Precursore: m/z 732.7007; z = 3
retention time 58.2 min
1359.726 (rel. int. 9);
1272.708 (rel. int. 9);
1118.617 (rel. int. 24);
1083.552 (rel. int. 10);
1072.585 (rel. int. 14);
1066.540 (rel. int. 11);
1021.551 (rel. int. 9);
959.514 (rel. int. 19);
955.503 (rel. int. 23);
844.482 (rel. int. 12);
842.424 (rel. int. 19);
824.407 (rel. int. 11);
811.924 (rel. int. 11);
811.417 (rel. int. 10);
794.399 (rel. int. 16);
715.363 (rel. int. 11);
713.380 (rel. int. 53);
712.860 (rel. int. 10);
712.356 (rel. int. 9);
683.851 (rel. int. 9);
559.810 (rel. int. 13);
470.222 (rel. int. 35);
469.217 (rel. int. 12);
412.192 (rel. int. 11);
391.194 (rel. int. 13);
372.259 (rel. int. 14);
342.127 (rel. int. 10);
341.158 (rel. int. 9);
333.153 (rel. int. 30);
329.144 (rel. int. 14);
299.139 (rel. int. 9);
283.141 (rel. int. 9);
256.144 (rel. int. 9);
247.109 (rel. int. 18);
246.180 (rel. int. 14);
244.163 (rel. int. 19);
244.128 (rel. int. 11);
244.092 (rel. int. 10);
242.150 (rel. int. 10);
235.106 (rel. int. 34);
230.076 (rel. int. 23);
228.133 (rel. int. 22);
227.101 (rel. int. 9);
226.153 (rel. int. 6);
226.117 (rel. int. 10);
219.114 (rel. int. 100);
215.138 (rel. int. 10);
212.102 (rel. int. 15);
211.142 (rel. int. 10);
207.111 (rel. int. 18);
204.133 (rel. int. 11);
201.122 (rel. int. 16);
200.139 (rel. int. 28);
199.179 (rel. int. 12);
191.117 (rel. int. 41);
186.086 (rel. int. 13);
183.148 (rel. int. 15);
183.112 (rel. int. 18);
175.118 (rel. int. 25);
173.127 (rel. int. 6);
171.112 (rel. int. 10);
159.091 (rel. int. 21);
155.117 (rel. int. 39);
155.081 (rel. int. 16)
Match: M(ox)VNDVDFSSLLDNKDQIVK
How sure: firm
Modifications: oxidation on M1
Molecular formula: C94H154N24O34S
Calculated mass: 2195.0780 Da
Precursor mass error: +1.0 ppm
Intensity explained: 27%
Bonds covered: 9 of 18
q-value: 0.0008
Source protein: Protein-S-isoprenylcysteine O-methyltransferase (PTTT1_LOCUS21258, A0A8J9X3M7)
Measured neutral mass: 2195.080 Da
Stretches of unproven order: M1-V2, N3-V5, D6-F7, S9-L10, N13-D15, Q16-I17, V18-K19
Matched peaks:
ion	m/z
b(2)-CH4SO	183.11
a(2)	219.11
y(4)(2+)	244.16
y(2)	246.18
b(2)	247.11
internal VND	329.14
a(3)	333.15
y(14)(2+)	811.42
y(14)(2+) iso1	811.92
y(7)	844.48
y(8)	959.51
y(9)	1072.59
y(11)	1272.71
y(12)	1359.73
Likely interfering peptide: FANLYYGPWQIEPEDKPK (3+), giving y(3) 372.26, y(6) 713.38, y(8) 955.50, y(9) 1083.55

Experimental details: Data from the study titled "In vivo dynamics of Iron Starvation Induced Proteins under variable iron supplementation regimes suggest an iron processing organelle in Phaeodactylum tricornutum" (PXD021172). The sample derives from Phaeodactylum tricornutum. Sample conditions: material: cells. Digestion was done with trypsin. What were the spectra measured on? Q Exactive Plus.